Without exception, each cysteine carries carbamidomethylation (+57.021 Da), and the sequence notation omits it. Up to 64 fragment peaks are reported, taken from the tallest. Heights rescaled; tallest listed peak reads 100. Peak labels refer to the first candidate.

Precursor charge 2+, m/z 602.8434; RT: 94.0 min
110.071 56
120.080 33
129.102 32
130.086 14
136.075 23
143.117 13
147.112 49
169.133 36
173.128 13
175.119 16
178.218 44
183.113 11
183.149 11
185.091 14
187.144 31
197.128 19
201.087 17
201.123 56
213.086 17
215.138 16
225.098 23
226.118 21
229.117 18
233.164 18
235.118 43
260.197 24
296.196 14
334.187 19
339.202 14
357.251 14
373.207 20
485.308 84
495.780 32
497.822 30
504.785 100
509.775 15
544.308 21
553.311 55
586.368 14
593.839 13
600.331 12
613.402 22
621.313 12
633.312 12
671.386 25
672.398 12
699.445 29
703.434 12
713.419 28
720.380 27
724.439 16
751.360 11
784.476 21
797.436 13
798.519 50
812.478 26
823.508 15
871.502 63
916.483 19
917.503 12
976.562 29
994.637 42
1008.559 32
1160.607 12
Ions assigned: 147.112 is y1, 260.197 is y2, 485.308 is y4, 671.386 is y5, 784.476 is y6, 871.502 is y7, 1008.559 is y8, 504.785 is y8^2+, 553.311 is y9^2+, 197.128 is b2, 334.187 is b3, 720.380 is b6, 129.102 is y1-18, 130.086 is y1-17, 495.780 is y8-18^2+, 544.308 is y9-18^2+, 169.133 is a2, 593.839 is p-18^2+, 173.128 is int SL-28, 183.113 is int SL-18, 201.123 is int SL, 225.098 is int HS, 226.118 is int PQ, 235.118 is int PH, 339.202 is int PQI, 621.313 is int PHSLW, 110.071 is imm H
ID: VPHSLWPQIK, probability 99%
Formula: C58H89N15O13; Error: -3.5 ppm; Intensity explained: 55%; Protein match: Delta-1-pyrroline-5-carboxylate dehydrogenase, mitochondrial (ALDH4A1, P30038); Protein positions: 356-365; Cleavage: one end was not made by the enzyme; Order taken from the database: P7-Q8

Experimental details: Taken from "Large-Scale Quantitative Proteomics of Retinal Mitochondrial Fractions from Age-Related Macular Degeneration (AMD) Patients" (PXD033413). The biological source of the sample is Homo sapiens. For digestion, trypsin was used. Acquisition was done on Orbitrap Fusion Lumos.